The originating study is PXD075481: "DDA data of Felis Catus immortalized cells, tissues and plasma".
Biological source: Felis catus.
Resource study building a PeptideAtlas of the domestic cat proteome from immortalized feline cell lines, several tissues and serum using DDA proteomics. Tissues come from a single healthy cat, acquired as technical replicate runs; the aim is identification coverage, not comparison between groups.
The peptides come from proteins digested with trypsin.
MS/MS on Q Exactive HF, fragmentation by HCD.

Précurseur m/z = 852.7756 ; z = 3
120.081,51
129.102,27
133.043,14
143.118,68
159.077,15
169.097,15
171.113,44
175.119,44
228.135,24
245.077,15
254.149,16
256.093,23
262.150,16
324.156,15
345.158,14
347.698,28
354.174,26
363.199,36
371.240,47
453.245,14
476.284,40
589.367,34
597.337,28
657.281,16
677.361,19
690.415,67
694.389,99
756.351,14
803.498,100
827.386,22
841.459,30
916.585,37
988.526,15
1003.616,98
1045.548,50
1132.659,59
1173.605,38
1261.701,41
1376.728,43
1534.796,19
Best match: TSDPAGQVAIAC(+57.02)LVQGFFPPEPVR
Estimated confidence: 90%
Runners-up: nothing close
Molecular formula: C115H178N30O34S
Calculated monoisotopic mass: 2555.2842 Da
Precursor error: +8.1 ppm
Share of listed intensity explained: 39%
Backbone bonds with an ion: 11 of 23
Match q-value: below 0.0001
Observed mass: 2555.305 Da
Stretches of unproven order: T1-Q7, I10-V14, P20-E21, P22-V23
Annotated peaks: 120.081: F immonium; 133.043: C(cam) immonium; 175.119: y1+; 324.156: internal PPE; 345.158: internal IAC(+57.02); 347.698: y6++; 371.240: y3+; 453.245: internal PAGQV; 597.337: y5+; 657.281: b7+; 677.361: y6-NH3+; 694.389: y6+; 756.351: b8+; 827.386: b9+; 841.459: y7+; 988.526: y8+; 1045.548: y9+; 1173.605: y10+
Another precursor seems to contribute: GLGTDEESILTLLTSR (2+, m/z 852.95): 171.113: b2+; 228.135: b3+; 262.150: y2+; 363.199: y3+; 476.284: y4+; 589.367: y5+; 690.415: y6+; 803.498: y7+; 916.585: y8+; 1003.616: y9+; 1132.659: y10+; 1261.701: y11+; 1376.728: y12+; 1534.796: y14+